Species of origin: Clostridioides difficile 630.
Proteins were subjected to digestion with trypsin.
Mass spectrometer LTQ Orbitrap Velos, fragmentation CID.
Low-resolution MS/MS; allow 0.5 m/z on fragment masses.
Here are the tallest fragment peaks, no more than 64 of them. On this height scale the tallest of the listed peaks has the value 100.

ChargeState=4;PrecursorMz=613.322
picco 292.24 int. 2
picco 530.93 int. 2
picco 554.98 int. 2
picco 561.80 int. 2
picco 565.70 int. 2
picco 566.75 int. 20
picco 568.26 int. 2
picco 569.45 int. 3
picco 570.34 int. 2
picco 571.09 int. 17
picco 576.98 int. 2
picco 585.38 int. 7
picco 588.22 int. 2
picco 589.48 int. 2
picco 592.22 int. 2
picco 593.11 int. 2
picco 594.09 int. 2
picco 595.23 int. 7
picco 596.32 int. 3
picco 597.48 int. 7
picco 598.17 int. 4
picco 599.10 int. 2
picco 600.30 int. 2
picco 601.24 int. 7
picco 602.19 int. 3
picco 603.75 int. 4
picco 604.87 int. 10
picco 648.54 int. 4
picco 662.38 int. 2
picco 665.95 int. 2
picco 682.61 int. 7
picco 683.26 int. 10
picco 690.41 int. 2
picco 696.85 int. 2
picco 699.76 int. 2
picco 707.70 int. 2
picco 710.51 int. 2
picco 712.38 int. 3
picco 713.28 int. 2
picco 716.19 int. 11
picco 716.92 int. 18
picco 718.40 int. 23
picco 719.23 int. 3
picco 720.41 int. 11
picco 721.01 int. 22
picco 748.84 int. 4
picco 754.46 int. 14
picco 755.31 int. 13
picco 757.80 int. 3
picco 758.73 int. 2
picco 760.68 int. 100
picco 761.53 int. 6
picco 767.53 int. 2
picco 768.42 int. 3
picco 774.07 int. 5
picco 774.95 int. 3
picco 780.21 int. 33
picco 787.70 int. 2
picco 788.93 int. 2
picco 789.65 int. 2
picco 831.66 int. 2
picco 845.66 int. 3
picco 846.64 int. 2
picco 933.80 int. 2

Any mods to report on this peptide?
The answer is yes: oxidation on M9.

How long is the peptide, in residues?
24 amino acid residues.

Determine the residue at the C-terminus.
K, that is, lysine.

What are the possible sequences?
1) IGQGTKPGM[Oxidation]GGHLPGEKVTEEIAK [very high, 98%]

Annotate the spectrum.
b12(2+)	569.45
b6	585.38
y6	690.41
y13-H2O(2+)	716.92
y21(3+)	718.40
y14(2+)	754.46
y22(3+)	760.68
y23(3+)	780.21
b17(2+)	831.66